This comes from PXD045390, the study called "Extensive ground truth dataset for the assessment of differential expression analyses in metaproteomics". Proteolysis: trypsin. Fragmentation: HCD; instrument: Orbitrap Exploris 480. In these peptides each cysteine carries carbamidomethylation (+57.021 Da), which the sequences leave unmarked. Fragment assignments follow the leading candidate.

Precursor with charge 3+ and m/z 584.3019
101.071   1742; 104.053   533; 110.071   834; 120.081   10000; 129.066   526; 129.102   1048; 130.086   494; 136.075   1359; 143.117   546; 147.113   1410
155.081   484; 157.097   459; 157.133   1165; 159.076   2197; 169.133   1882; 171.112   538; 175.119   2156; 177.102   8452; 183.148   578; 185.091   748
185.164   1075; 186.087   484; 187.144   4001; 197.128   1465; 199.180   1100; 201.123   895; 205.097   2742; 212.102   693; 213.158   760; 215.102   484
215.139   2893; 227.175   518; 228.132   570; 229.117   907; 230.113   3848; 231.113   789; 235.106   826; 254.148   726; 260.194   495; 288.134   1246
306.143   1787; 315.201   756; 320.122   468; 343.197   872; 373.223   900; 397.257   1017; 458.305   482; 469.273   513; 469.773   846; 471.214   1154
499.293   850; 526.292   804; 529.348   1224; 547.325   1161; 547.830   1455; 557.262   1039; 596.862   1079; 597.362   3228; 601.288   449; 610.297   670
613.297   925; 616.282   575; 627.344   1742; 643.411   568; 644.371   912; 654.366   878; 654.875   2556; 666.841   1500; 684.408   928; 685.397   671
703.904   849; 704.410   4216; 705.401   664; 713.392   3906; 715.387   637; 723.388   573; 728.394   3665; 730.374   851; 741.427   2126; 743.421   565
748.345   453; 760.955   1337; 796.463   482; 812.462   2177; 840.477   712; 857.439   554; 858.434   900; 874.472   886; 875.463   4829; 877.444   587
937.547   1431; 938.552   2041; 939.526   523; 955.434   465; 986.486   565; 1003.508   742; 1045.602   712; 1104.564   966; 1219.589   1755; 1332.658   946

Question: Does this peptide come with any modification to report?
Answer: None to report.

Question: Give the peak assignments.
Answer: 147.11 -> y1 | 260.19 -> y2 | 397.26 -> y3 | 526.29 -> y4 | 627.34 -> y5 | 728.39 -> y6 | 875.46 -> y7 | 1003.51 -> y8 | 1104.56 -> y9 | 1219.59 -> y10 | 610.30 -> y10²⁺ | 1332.66 -> y11 | 666.84 -> y11²⁺ | 723.39 -> y12²⁺ | 205.10 -> b2 | 306.14 -> b3 | 129.10 -> y1-H2O | 130.09 -> y1-NH3 | 857.44 -> y7-H2O | 986.49 -> y8-NH3 | 601.29 -> y10-H2O²⁺ | 288.13 -> b3-H2O | 730.37 -> b7-H2O | 858.43 -> b8-H2O | 177.10 -> a2 | 101.07 -> Q immonium | 110.07 -> H immonium | 120.08 -> F immonium

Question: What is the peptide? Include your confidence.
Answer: GFTLLDTQFTTEHLK
Confidence in the match: secure, 99%
Alternative assignments: none close
Apparently also in the isolation window: RTGAIVDVPVGPELLGR (3+, m/z 583.67): 175.12 -> y1 | 458.31 -> y4 | 499.29 -> b5 | 713.39 -> b7 | 741.43 -> y7 | 812.46 -> b8 | 937.55 -> y9